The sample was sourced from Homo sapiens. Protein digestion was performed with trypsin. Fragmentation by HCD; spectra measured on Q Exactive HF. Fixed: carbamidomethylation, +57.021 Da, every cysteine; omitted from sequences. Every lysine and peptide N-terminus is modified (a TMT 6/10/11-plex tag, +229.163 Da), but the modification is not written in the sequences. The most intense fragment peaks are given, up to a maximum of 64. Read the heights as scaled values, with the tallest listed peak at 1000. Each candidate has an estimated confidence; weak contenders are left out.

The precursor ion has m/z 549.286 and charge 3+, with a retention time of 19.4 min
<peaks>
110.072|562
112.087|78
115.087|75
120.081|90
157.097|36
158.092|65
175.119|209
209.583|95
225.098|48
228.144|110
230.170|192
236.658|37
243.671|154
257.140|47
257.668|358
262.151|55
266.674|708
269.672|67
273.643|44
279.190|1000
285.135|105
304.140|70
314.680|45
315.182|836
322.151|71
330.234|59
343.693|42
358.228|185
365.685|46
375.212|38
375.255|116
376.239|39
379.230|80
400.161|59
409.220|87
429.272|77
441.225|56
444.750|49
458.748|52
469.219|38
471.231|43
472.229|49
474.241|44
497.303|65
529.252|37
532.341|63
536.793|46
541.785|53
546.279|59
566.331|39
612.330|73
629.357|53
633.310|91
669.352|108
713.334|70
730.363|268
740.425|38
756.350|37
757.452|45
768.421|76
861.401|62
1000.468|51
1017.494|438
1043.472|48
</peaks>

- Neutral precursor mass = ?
  1644.836 Da, where the mass equals 3 times (m/z − 1.00728).

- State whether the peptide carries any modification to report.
  Yes; deamidation on N3.

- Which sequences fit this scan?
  {"QRN(deam)GVMPSHFSR": "99%"}

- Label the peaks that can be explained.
  110.07 imm(H) | 112.09 imm(R-17) | 120.08 imm(F) | 157.10 int(GV) | 158.09 y1-17 | 175.12 y1 | 225.10 int(SH) | 230.17 tag ion | 257.14 int(HF-28) | 257.67 b2(2+) | 262.15 y2 | 273.64 y4(2+) | 285.14 int(HF) | 304.14 int(PSH-18) | 315.18 b3(2+) | 322.15 int(PSH) | 330.23 a1 | 343.69 b4(2+) | 358.23 b1 | 365.69 y6(2+) | 409.22 y3 | 458.75 b6(2+) | 469.22 int(PSHF) | 472.23 y8-17(2+) | 497.30 b2-17 | 529.25 y4-17 | 541.79 b8-18(2+) | 546.28 y4 | 612.33 b3-17 | 629.36 b3 | 633.31 y5 | 669.35 b4-17 | 713.33 y6-17 | 730.36 y6 | 768.42 b5-17 | 861.40 y7 | 1000.47 y9-17 | 1017.49 y9

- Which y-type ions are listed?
  y1, y2, y3, y4, y5, y6, y7 and y9.

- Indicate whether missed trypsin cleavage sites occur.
  Yes; the enzyme missed 1, after R2.